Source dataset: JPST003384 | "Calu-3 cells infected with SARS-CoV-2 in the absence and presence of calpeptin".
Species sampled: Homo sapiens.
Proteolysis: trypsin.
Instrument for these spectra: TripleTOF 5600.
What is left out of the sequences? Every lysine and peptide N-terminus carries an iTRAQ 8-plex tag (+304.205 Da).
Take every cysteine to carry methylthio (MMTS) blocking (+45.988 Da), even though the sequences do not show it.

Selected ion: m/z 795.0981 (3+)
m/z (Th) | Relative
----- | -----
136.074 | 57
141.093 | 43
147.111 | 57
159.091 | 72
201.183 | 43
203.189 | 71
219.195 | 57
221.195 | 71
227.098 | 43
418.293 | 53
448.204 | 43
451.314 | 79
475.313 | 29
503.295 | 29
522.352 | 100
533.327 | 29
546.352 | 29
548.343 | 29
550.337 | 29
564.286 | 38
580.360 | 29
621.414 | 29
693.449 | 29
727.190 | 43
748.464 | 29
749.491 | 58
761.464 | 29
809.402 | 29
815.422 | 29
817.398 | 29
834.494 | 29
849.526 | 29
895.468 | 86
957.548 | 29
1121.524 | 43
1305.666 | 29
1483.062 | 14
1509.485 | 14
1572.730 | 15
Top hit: DLNCVPEIADTLGAVAK
Reliability: fairly confident
Formula: C89[13C]14H175N25[15N]2O32S2 | Calculated monoisotopic mass: 2382.2748 Da | Intensity explained: 23% | Bonds covered: 7 of 16 | Taxon: Homo sapiens | Observed mass: 2382.272 Da
Ions assigned:
mz,ion
451.314,y1
522.352,y2
533.327,b2
621.414,y3
749.491,y5
1121.524,b7
1305.666,b9